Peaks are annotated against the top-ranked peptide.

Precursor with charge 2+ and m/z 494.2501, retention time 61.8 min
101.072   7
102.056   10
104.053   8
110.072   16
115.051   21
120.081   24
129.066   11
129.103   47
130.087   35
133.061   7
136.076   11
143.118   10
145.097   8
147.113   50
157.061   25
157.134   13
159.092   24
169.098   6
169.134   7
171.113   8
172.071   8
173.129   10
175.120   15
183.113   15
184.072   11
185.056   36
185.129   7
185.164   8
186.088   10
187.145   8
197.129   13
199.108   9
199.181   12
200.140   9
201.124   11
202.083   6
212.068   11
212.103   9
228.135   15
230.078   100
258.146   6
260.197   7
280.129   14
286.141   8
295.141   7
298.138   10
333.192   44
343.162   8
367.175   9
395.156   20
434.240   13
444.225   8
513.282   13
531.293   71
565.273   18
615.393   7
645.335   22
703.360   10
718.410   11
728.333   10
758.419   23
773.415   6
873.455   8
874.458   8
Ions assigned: 129.103 [y1-H2O], 130.087 [y1-NH3], 147.113 [y1], 159.092 [imm. W], 171.113 [int. PT-CO], 199.108 [int. PT], 200.140 [int. LN-CO], 202.083 [a2], 212.068 [b2-H2O], 212.103 [int. NP], 228.135 [int. LN], 230.078 [b2], 333.192 [y2], 343.162 [b3], 434.240 [y3], 513.282 [y4-H2O], 531.293 [y4], 645.335 [y5], 758.419 [y6], 873.455 [y7], 874.458 [y7 iso1]
Best hit: NN[Deamidated]LNPTWK
ID confidence: moderate, 80%
Next best: N[Deamidated]NLNPTWK - very low, 20%
Same sequence; the site is what is uncertain.
From protein: Copine-1 (CPNE1, Q99829)
Precursor neutral mass: 986.486 Da

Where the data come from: The sample is from Homo sapiens. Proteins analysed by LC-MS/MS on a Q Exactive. The sample: method: Q Exactive, LC-MS/MS. Enzyme: trypsin. Precursor fragmentation: HCD.